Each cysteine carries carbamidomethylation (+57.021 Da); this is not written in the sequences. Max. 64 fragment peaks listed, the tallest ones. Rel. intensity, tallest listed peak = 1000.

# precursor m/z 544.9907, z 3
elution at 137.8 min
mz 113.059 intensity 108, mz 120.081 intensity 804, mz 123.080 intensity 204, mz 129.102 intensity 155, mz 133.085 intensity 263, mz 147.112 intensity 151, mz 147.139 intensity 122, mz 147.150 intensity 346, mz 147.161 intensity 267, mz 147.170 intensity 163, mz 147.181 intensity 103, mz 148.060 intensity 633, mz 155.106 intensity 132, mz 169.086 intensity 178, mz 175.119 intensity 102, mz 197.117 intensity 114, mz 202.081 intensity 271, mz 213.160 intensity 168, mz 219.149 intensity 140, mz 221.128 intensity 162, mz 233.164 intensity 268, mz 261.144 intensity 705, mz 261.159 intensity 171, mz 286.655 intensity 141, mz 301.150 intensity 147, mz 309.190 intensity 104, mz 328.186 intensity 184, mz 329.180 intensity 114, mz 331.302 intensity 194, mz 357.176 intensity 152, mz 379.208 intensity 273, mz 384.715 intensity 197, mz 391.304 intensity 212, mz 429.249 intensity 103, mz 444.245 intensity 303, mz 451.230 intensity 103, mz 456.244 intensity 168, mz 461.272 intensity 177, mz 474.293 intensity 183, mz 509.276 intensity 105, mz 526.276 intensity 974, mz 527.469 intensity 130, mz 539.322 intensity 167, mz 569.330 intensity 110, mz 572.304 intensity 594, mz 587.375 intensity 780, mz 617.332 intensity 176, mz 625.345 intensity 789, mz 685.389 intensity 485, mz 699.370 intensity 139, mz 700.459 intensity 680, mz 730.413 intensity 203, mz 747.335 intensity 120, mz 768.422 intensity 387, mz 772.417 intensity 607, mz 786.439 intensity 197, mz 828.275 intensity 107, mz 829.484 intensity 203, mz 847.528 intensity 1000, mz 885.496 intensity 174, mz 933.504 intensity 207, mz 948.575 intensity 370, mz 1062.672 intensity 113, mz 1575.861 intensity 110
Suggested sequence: KDTVQLTFLIDVLK 99%
PTMs: none
Molecular formula: C76H129N17O22
Precursor mass error: +0.3 ppm
Share of listed intensity explained: 40%
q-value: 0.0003
Protein match: Condensin complex subunit 3 (YCG1, Q06680)
Species: Saccharomyces cerevisiae
Residues whose order the peaks leave open: K1-V4, D11-L13
Ion assignments:
y1 +K 147.112
y4 +DVL 474.293
y5 +I 587.375
y6 +L 700.459
y7 +F 847.528
y8 +T 948.575
b4 444.245
b5 +Q 572.304
b5^2 286.655
b6 +L 685.389
b7 +T 786.439
b8 +F 933.504
y1-H2O 129.102
b7-H2O 768.422
b7-H2O^2 384.715
int(IDV) 328.186
int(TVQ) 329.180
immonium F 120.081

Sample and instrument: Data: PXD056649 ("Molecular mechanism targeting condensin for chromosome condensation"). Taxonomy: Saccharomyces cerevisiae. Conditions of this sample: material: recombinant full-length Sgo1 with condensin holo-complex; treatment: BS3 crosslinking; extract: gel band, GluC then trypsin digest. enzyme=trypsin. Instrument: Orbitrap Fusion Lumos.